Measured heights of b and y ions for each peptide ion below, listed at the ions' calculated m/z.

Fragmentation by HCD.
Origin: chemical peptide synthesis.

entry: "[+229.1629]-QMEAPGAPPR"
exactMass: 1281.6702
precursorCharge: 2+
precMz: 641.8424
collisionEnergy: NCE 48
peak_mz: [175.119,272.172,358.229,369.224,440.262,489.269,497.283,594.336,618.312,665.373,689.349,786.402,794.416,843.423,914.460,925.456]
abundance: [75,18,96,54,11,49,6,32,100,37,73,7,7,37,8,10]
assignment: ["y1","y2","b1","y3","y4","b2","y5","y6","b3","y7","b4","b5","y8","b6","b7","y9"]

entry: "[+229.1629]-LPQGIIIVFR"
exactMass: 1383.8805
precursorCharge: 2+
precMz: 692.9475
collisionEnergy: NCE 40
peak_mz: [175.119,322.187,343.254,421.256,440.307,521.824,534.340,568.366,625.387,647.424,738.471,760.508,817.529,851.555,945.588,964.639,1042.641,1063.708,1210.776]
abundance: [43,5,100,5,1,5,5,2,10,6,14,2,9,13,5,7,75,2,2]
assignment: ["y1","y2","b1","y3","b2","y9^2","y4","b3","b4","y5","b5","y6","y7","b6","y8","b7","y9","b8","b9"]

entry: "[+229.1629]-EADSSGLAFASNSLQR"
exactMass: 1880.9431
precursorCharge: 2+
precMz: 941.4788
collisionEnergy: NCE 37
peak_mz: [175.119,303.178,359.213,416.262,430.250,503.294,545.277,617.337,704.369,719.341,775.406,776.362,889.446,922.474,960.484,993.511,1106.595,1107.552,1163.617,1178.589,1250.649,1265.621,1337.681,1379.664,1452.708,1466.696,1523.745,1579.780,1707.839]
abundance: [63,8,51,7,23,11,100,7,12,14,15,42,37,15,49,17,6,20,14,12,13,4,53,4,10,3,18,1,8]
assignment: ["y1","y2","b1","y3","b2","y4","b3","y5","y6","b5","y7","b6","b7","y8","b8","y9","y10","b9","y11","b10","y12","b11","y13","b12","y14","b13","y15","b14","b15"]

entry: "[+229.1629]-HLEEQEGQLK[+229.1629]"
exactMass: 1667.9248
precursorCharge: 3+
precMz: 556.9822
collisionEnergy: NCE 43
peak_mz: [184.118,240.660,245.184,305.182,367.229,369.703,376.276,433.732,480.313,489.360,498.253,609.356,617.418,674.440,738.398,803.482,866.457,995.500,1052.521]
abundance: [4,5,1,28,100,23,91,8,38,54,2,38,7,20,22,5,6,1,2]
assignment: ["b1^2","b2^2","y2^2","b3^2","b1","b4^2","y1","b5^2","b2","y2","b6^2","b3","y3","y4","b4","y5","b5","b6","b7"]

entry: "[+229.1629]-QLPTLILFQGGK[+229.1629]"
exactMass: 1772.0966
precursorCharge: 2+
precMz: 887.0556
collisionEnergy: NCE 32
peak_mz: [358.229,376.276,433.297,471.313,490.319,568.366,618.377,651.903,669.413,708.445,765.446,782.497,878.530,895.581,991.614,1008.665,1104.698,1155.734,1205.745,1283.792,1302.798,1340.814,1397.835,1415.882]
abundance: [65,26,7,86,27,2,16,4,9,6,29,21,57,24,21,18,9,9,5,10,100,2,4,23]
assignment: ["b1","y1","y2","b2","y3","b3","y4","y10^2","b4","y11^2","y5","b5","y6","b6","y7","b7","y8","b8","y9","b9","y10","b10","b11","y11"]

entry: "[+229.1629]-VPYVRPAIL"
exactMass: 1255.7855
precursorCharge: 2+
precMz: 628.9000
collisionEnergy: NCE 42
peak_mz: [132.102,245.186,329.239,413.276,422.766,426.291,506.811,563.353,569.377,589.355,668.445,688.423,831.509,928.561,941.577]
abundance: [2,8,100,12,16,4,5,2,6,37,6,12,7,100,2]
assignment: ["y1","y2","b1","y4","b5^2","b2","b7^2","b8^2","y5","b3","y6","b4","y7","y8","b6"]

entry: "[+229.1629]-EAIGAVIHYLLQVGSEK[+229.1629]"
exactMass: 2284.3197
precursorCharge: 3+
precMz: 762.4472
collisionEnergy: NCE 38
peak_mz: [359.213,376.276,430.250,505.318,510.806,543.334,592.337,600.355,648.879,649.372,671.393,701.898,705.421,748.440,758.440,769.451,770.461,818.985,876.499,883.545,989.583,1020.604,1102.667,1265.730,1402.789]
abundance: [3,15,4,6,100,5,77,5,42,82,25,2,17,36,1,14,57,2,25,71,25,4,15,9,2]
assignment: ["b1","y1","b2","y2","b8^2","b3","b9^2","b4","b10^2","y4","b5","y10^2","b11^2","y5","y11^2","b12^2","b6","b13^2","y6","b7","y7","b8","y8","y9","y10"]

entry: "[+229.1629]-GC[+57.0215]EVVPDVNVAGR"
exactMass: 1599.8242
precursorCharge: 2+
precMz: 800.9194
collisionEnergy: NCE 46
peak_mz: [175.119,232.140,287.192,303.178,402.246,447.222,516.289,576.265,615.357,675.333,730.384,774.402,827.437,926.505,986.481,1025.574]
abundance: [30,8,15,10,8,25,5,100,44,64,4,29,10,2,15,2]
assignment: ["y1","y2","b1","y3","y4","b2","y5","b3","y6","b4","y7","b5","y8","y9","b7","y10"]

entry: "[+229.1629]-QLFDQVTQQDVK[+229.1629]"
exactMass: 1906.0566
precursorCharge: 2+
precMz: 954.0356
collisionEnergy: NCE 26
peak_mz: [358.229,376.276,471.313,475.344,590.371,618.381,718.430,733.408,775.425,846.488,861.467,947.536,960.535,1046.604,1061.583,1174.663,1189.641,1289.690,1317.700,1432.727,1436.758,1531.795,1549.842]
abundance: [36,49,38,100,20,26,18,100,2,15,26,46,43,15,12,66,12,24,12,68,24,20,24]
assignment: ["b1","y1","b2","y2","y3","b3","y4","b4","y11^2","y5","b5","y6","b6","y7","b7","y8","b8","y9","b9","b10","y10","b11","y11"]

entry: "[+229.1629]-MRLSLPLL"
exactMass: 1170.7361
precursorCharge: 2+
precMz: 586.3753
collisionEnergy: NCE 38
peak_mz: [132.102,245.186,342.239,359.218,361.211,415.760,464.286,517.312,520.828,717.428,830.512,1040.649]
abundance: [9,13,30,22,11,24,100,5,47,13,36,5]
assignment: ["y1","y2","y3","b4^2","b1","b5^2","b6^2","b2","b7^2","b4","b5","b7"]